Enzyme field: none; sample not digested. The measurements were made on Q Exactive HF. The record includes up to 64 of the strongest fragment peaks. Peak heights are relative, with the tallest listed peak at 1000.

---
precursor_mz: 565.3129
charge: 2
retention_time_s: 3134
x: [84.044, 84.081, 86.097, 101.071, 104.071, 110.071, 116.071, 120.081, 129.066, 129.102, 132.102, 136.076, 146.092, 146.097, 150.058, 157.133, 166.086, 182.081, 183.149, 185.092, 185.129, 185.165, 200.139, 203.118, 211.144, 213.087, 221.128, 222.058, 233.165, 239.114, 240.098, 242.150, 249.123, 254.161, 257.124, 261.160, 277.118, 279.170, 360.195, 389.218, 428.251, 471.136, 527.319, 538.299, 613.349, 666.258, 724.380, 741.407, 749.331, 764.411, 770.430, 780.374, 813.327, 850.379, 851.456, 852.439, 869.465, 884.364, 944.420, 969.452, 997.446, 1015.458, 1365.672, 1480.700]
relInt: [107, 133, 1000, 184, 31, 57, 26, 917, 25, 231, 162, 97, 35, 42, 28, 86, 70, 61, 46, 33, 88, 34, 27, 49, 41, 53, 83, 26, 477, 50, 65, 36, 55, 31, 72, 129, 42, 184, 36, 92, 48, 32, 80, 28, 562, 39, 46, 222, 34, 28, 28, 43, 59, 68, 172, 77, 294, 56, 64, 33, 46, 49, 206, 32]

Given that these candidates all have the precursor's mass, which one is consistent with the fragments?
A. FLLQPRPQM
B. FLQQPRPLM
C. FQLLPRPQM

Choose B, FLQQPRPLM.

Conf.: 99%
Peak assignments: imm. L/I = 86.097 | imm. F = 120.081 | y5 = 613.349 | a2 = 233.165 | y7 = 869.465 | y6 = 741.407 | imm. Q = 101.071 | b2 = 261.160 | imm. Q-NH3 = 84.044 | b3 = 389.218 | y7-NH3 = 852.439 | int QQ = 257.124 | y6-NH3 = 724.380 | int PL-CO = 183.149 | int PL = 211.144 | y3 = 360.195 | int LQ = 242.150 | int PR = 254.161 | y1 = 150.058 | b6 = 770.430